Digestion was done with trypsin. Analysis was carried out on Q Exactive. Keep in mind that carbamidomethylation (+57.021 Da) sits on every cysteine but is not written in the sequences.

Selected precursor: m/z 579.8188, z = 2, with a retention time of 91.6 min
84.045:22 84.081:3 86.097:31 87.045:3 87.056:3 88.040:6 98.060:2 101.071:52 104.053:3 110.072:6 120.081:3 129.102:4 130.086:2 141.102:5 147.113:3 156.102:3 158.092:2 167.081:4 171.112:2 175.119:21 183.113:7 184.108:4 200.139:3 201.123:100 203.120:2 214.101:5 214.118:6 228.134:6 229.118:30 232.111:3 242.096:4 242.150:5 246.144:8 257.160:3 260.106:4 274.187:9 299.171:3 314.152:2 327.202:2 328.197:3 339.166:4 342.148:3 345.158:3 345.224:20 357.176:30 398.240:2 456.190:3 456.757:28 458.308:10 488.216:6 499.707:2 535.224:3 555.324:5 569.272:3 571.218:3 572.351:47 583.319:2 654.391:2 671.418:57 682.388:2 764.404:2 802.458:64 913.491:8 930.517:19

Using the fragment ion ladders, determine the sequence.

Neutral precursor mass: 1157.623 Da, from m/z 579.8188 at charge 2+.

y ions read from the C-terminal end; the starting point is water plus a proton (19.018):
y1 175.119: +156.101 = R
y2 274.187: +99.068 = V
y3 345.224: +71.037 = A
y4 458.308: +113.084 = L/I
y5 572.351: +114.043 = N
y6 671.418: +99.067 = V
y7 802.458: +131.040 = M
y8 930.517: +128.059 = Q
Interval from the last y ion to the full peptide (MH+): 228.11 = tentatively D + L/I, or E + V, order unknown

b fragments, read from the N-terminus, starting with one proton (1.007):
b2 229.118: +228.111 = tentatively D + L/I, or E + V, or M + P, order unknown
b3 357.176: +128.058 = Q
b4 488.216: +131.040 = M

These steps get as far as [gap 228.111]QMVNLAVR, leaving the gaps open. Read L as L or I.

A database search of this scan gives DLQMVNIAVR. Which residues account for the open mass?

- DL: calculated 228.111, observed 228.111
Calculated mass 1157.623 Da; observed 1157.623 Da.

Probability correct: 99%
Peak identities:
201.12 a2+
802.46 y7+
671.42 y6+
101.07 immonium Q
572.35 y5+
86.10 immonium L/I
357.18 b3+
229.12 b2+
84.05 immonium Q-NH3
175.12 y1+
345.22 y3+
930.52 y8+
458.31 y4+
274.19 y2+
913.49 y8-NH3+
88.04 a1+
488.22 b4+
228.13 internal NI
214.12 internal VN
555.32 y5-NH3+
242.15 internal LQ
339.17 b3-H2O+
260.11 internal QM
345.16 internal MVN
328.20 y3-NH3+
232.11 internal QM-CO
299.17 internal NIA
257.16 y2-NH3+
200.14 internal NI-CO
104.05 immonium M
569.27 b5-H2O+
87.06 immonium N
171.11 internal AV
398.24 internal VNIA
158.09 y1-NH3+
327.20 internal VNI
654.39 y6-NH3+